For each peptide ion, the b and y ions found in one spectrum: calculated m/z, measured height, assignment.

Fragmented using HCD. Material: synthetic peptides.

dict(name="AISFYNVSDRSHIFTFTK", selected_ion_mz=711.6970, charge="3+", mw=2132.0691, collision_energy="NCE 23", mz=[147.113, 185.128, 272.160, 568.814, 643.345, 669.844, 696.335, 719.378, 745.873, 756.429, 776.399, 795.404, 819.407, 857.931, 882.436, 931.465, 974.981, 993.989, 1031.523], intensity=[30, 110, 40, 40, 20, 50, 30, 30, 20, 20, 110, 10, 20, 170, 10, 130, 999, 20, 10], annotation=["y1", "b2", "b3", "y9 2+", "y5", "y11 2+", "b6", "y12 2+", "b13 2+", "y6", "y13 2+", "b7", "b14 2+", "y14 2+", "b8", "y15 2+", "y16 2+", "b17 2+", "y17 2+"])

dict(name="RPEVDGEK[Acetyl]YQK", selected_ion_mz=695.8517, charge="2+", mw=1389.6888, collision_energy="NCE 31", mz=[147.113, 254.161, 275.171, 383.204, 438.235, 477.238, 482.272, 558.770, 597.299, 608.340, 617.801, 622.799, 654.321, 737.383, 783.363, 794.404, 909.431, 953.469, 1008.500, 1116.532, 1137.542, 1234.595, 1244.591], intensity=[350, 170, 290, 120, 310, 320, 100, 70, 709, 190, 30, 30, 60, 20, 539, 320, 50, 999, 50, 779, 50, 120, 410], annotation=["y1", "b2", "y2", "b3", "y3", "b8 2+", "b4", "b9 2+", "b5", "y4", "y10 2+", "b10 2+", "b6", "y5", "b7", "y6", "y7", "b8", "y8", "b9", "y9", "y10", "b10"])

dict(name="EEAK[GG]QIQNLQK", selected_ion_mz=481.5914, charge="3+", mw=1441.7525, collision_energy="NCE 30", mz=[147.113, 259.092, 275.171, 372.224, 388.255, 502.298, 557.322, 592.841, 630.357, 700.326, 743.441, 871.500], intensity=[350, 130, 280, 70, 230, 769, 100, 90, 999, 50, 569, 210], annotation=["y1", "b2", "y2", "y6 2+", "y3", "y4", "y8 2+", "y9 2+", "y5", "b5", "y6", "y7"])

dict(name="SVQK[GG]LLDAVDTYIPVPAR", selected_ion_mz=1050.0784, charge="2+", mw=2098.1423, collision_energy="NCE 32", mz=[175.119, 187.108, 343.209, 539.330, 557.304, 652.414, 670.388, 783.472, 815.477, 892.999, 898.499, 916.525, 969.536, 1031.552, 1130.620, 1201.658, 1316.684, 1429.769, 1542.853], intensity=[140, 70, 340, 999, 120, 180, 160, 100, 80, 60, 90, 380, 70, 490, 300, 470, 659, 669, 390], annotation=["y1", "b2", "y3", "y5", "b4", "y6", "b5", "b6", "y7", "y15 2+", "b7", "y8", "b8", "y9", "y10", "y11", "y12", "y13", "y14"])

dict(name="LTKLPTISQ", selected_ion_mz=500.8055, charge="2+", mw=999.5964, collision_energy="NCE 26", mz=[147.076, 215.139, 234.108, 343.234, 456.318, 545.293, 553.371, 654.419, 658.377, 767.503, 786.472, 854.535, 887.520], intensity=[519, 100, 999, 70, 310, 250, 120, 140, 160, 360, 430, 240, 320], annotation=["y1", "b2", "y2", "b3", "b4", "y5", "b5", "b6", "y6", "b7", "y7", "b8", "y8"])

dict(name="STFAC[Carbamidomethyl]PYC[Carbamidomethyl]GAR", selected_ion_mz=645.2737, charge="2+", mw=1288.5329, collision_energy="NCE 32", mz=[175.119, 189.087, 246.156, 303.178, 336.155, 362.166, 407.193, 442.181, 463.208, 626.271, 723.324, 883.355, 954.392, 1101.460], intensity=[190, 80, 30, 50, 110, 50, 70, 70, 60, 50, 999, 450, 360, 110], annotation=["y1", "b2", "y2", "y3", "b3", "y6 2+", "b4", "y7 2+", "y4", "y5", "y6", "y7", "y8", "y9"])

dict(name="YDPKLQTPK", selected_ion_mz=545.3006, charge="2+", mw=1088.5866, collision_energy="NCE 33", mz=[147.113, 244.166, 279.098, 345.213, 357.729, 406.255, 463.769, 473.272, 586.356, 714.451, 811.504, 846.436, 926.531, 943.488], intensity=[150, 170, 80, 40, 40, 999, 40, 40, 210, 90, 180, 30, 20, 20], annotation=["y1", "y2", "b2", "y3", "y6 2+", "y7 2+", "y8 2+", "y4", "y5", "y6", "y7", "b7", "y8", "b8"])